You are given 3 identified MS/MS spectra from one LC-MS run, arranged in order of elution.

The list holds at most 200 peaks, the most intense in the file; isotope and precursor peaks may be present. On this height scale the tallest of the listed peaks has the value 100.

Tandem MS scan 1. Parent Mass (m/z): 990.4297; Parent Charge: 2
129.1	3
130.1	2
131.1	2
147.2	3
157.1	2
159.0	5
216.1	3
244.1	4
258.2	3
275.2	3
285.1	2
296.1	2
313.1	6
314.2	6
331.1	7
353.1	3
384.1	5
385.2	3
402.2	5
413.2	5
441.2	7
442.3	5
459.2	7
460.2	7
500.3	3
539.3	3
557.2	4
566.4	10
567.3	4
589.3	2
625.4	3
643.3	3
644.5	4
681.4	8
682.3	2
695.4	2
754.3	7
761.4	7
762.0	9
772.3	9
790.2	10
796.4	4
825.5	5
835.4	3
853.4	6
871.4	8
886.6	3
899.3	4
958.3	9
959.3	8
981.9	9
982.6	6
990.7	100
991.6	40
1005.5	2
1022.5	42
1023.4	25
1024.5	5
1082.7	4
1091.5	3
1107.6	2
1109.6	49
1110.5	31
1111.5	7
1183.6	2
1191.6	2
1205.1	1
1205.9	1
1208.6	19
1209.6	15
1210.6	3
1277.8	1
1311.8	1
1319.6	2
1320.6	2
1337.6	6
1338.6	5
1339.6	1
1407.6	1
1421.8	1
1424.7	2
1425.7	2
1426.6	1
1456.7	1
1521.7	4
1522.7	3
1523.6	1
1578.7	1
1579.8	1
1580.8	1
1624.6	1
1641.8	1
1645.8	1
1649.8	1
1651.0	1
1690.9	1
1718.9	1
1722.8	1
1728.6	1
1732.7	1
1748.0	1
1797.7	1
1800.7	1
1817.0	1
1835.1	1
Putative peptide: SAGDAGPSEVSPEDDGSFQK
ID confidence: 0.99
Calculated monoisotopic mass: 1978.8392 Da; Explained intensity: 58%; Cleavages seen: 15 of 19; Taxon: Mus musculus
Fragment matches: {"129.1": "y1-H2O", "131.1": "a2", "147.2": "y1", "159.0": "b2", "216.1": "b3", "258.2": "y2-NH3", "275.2": "y2", "313.1": "b4-H2O", "331.1": "b4", "384.1": "b5-H2O", "402.2": "b5", "441.2": "b6-H2O", "459.2": "b6", "539.3": "b7-NH3", "566.4": "y5", "567.3": "y5 iso1", "625.4": "b8-H2O", "643.3": "b8", "681.4": "y6", "682.3": "y6 iso1", "754.3": "b9-H2O", "761.4": "y14++", "772.3": "b9", "790.2": "y15++", "796.4": "y7", "825.5": "y16++", "853.4": "b10-H2O", "871.4": "b10", "958.3": "b11", "1005.5": "y9-NH3", "1022.5": "y9", "1023.4": "y9 iso1", "1091.5": "y10-H2O", "1109.6": "y10", "1110.5": "y10 iso1", "1191.6": "y11-NH3", "1208.6": "y11", "1209.6": "y11 iso1", "1319.6": "y12-H2O", "1337.6": "y12", "1338.6": "y12 iso1", "1424.7": "y13", "1425.7": "y13 iso1", "1521.7": "y14", "1522.7": "y14 iso1", "1578.7": "y15", "1579.8": "y15 iso1"}

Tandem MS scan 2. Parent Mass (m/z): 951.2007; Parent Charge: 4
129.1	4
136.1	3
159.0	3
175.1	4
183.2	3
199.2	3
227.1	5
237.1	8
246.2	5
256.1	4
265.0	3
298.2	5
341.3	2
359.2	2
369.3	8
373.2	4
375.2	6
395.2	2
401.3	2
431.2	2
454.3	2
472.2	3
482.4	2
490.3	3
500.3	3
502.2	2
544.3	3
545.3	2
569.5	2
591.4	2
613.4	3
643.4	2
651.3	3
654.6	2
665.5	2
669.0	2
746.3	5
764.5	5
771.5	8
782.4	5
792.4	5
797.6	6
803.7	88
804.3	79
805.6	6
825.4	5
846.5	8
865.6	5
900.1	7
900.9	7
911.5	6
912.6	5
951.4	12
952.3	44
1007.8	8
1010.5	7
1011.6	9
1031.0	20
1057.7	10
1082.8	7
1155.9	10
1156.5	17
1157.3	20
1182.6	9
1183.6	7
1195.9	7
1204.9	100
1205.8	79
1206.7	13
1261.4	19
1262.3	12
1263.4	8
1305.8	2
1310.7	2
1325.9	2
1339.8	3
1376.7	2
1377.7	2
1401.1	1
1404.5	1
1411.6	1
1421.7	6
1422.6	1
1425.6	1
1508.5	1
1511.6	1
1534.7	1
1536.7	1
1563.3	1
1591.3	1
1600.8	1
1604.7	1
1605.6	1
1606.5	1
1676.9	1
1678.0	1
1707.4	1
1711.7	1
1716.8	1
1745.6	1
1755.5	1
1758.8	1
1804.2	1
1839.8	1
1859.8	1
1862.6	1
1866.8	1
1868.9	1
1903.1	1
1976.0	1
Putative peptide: TYSSDDILDDGVLPPTVTLSETSYQSERLEDEAR
ID confidence: 0.90
Calculated monoisotopic mass: 3800.7752 Da; Explained intensity: 38%; Cleavages seen: 12 of 33; Taxon: Mus musculus
Fragment matches: {"136.1": "immonium Y", "175.1": "y1", "237.1": "a2", "246.2": "y2", "265.0": "b2", "375.2": "y3", "472.2": "y4-H2O", "490.3": "y4", "651.3": "b6-H2O", "764.5": "b7-H2O", "782.4": "b7", "792.4": "y13++", "803.7": "y21+++", "1007.8": "y17++ or y27+++", "1010.5": "b9", "1156.5": "y20++", "1182.6": "b11", "1183.6": "b11 iso1", "1204.9": "y21++", "1261.4": "y22++", "1310.7": "y23++", "1376.7": "b13-H2O"}

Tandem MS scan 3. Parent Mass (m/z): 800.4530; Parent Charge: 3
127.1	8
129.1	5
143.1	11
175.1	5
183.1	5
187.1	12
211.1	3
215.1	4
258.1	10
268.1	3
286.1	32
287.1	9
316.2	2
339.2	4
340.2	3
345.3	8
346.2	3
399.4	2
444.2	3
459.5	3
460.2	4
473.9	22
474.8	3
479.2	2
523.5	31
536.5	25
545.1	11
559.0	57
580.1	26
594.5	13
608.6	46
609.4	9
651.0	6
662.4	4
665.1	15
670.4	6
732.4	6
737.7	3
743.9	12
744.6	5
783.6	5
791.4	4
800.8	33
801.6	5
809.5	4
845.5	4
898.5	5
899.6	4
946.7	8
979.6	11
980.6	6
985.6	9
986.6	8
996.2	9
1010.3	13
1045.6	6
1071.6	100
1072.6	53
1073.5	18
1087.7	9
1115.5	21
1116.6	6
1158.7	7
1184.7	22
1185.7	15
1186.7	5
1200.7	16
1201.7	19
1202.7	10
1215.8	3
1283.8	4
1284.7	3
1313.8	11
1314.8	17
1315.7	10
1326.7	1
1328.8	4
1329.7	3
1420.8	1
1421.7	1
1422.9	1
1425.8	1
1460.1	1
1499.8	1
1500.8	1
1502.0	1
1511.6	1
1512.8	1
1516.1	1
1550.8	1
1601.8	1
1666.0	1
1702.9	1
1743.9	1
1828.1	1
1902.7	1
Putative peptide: GLPLKEVLEHVIPELNVQCLR
ID confidence: 0.99
Calculated monoisotopic mass: 2398.3406 Da; Explained intensity: 48%; Cleavages seen: 11 of 20; Taxon: Mus musculus
Fragment matches: {"143.1": "a2", "175.1": "y1", "268.1": "b3", "536.5": "y9++", "559.0": "b10++", "608.6": "b11++", "665.1": "b12++", "732.4": "y6", "743.9": "y19+++", "845.5": "y7", "979.6": "b9", "980.6": "b9 iso1", "996.2": "b18-H2O++", "1010.3": "y17++", "1071.6": "y9", "1072.6": "y9 iso1", "1115.5": "y19++", "1184.7": "y10", "1185.7": "y10 iso1", "1215.8": "b11", "1283.8": "y11", "1284.7": "y11 iso1", "1328.8": "b12", "1329.7": "b12 iso1", "1420.8": "y12", "1421.7": "y12 iso1", "1425.8": "b13"}

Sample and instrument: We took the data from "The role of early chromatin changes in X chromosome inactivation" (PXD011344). Source organism: Mus musculus. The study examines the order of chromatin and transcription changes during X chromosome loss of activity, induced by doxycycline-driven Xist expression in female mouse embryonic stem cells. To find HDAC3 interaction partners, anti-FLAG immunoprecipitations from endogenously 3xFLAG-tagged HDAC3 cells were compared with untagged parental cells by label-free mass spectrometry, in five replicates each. Conditions of this sample: strain: TX1072 female embryonic stem cell line or derived clone; material: embryonic stem cell nuclear extract; extract: anti-FLAG immunoprecipitation, on-bead digest. Digested with trypsin. Fragmentation: HCD; instrument: Orbitrap Fusion. Fragment m/z values are accurate only to about 0.5.